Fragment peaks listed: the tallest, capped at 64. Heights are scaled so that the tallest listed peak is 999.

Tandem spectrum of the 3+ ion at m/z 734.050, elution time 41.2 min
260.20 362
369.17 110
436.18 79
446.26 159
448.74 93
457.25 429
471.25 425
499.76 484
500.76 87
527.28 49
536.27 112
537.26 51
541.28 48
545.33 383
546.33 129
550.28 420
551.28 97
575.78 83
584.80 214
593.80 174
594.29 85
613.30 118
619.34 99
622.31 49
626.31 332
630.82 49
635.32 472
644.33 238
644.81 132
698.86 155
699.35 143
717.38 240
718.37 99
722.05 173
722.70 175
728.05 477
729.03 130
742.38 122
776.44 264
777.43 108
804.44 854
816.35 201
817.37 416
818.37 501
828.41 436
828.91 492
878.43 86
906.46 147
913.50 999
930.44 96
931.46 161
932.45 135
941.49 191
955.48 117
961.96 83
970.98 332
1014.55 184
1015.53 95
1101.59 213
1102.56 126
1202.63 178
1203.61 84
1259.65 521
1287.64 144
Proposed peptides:
1) RISYVNAHGTSTPVGDVGEIK (0.99)
PTMs: none; Molecular formula: C95H154N28O32; Calculated monoisotopic mass: 2199.1284 Da; Intensity explained: 68%; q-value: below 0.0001; Protein match: 3-oxoacyl-[acyl-carrier-protein] synthase 1 (Pden_1650, A1B2K3); Taxon: Paracoccus denitrificans; Order not fixed by the main ion series: R1-A7, P13-V14, G15-D16, I20-K21
Matched peaks:
  913.50 y9
  804.44 b7
  1259.65 y13
  828.91 b16²⁺+i
  499.76 b9²⁺
  728.05 precursor-H2O³⁺
  635.32 b12-H2O²⁺
  828.41 b16²⁺
  457.25 y9²⁺
  471.25 b8²⁺
  550.28 b10²⁺
  545.33 y5
  260.20 y2
  970.98 b19²⁺
  776.44 a7
  717.38 y7
  644.33 b12²⁺
  584.80 b11-H2O²⁺
  1101.59 y11
  941.49 b8
  1014.55 y10
  1202.63 y12
  593.80 b11²⁺
  446.26 y4
  698.86 y14²⁺
  906.46 b18²⁺
  1287.64 b12
  369.17 int(PVGD)
  448.74 y9-NH3²⁺
  541.28 b10-H2O²⁺

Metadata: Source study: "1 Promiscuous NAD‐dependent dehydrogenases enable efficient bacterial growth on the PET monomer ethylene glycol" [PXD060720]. The sample comes from Paracoccus denitrificans SD1. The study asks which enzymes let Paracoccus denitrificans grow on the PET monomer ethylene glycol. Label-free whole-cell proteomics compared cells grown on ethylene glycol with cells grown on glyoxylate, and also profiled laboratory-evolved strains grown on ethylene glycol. Sample conditions: material: cells. Protein digestion was performed with trypsin. Peptides were fragmented with HCD and the spectra were recorded on Orbitrap Exploris 480.